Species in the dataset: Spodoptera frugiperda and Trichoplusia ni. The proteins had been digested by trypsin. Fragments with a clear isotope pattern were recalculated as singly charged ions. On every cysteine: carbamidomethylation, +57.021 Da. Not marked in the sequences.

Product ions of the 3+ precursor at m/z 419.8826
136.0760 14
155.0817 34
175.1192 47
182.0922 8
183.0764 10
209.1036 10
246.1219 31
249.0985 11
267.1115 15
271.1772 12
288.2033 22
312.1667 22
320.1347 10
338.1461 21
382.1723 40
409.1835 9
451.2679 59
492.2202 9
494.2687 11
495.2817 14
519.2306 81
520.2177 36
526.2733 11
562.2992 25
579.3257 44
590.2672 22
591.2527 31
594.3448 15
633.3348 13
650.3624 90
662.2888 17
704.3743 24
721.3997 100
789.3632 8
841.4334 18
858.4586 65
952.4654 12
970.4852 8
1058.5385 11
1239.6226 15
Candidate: QAAEHAAQYLR (prob. 99%)
Cleavages seen: 8 of 10 | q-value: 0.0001
Labelled peaks: 721.3997: y6+ | 650.3624: y5+ | 519.2306: b5-H2O+ | 858.4586: y7+ | 451.2679: y3+ | 175.1192: y1+ | 579.3257: y4+ | 382.1723: b4-H2O+ | 520.2177: b5-NH3+ | 591.2527: b6-NH3+ | 562.2992: y4-NH3+ | 704.3743: y6-NH3+ | 590.2672: b6-H2O+ | 288.2033: y2+ | 338.1461: int. AEH | 841.4334: y7-NH3+ | 662.2888: b7-NH3+ | 267.1115: int. EH | 136.0760: immonium Y | 633.3348: y5-NH3+ | 271.1772: y2-NH3+ | 1058.5385: y9+ | 249.0985: int. EH-H2O | 320.1347: int. AEH-H2O | 209.1036: int. HA | 183.0764: b2-NH3+ | 409.1835: int. AAEH | 789.3632: b8-H2O+ | 182.0922: b2-H2O+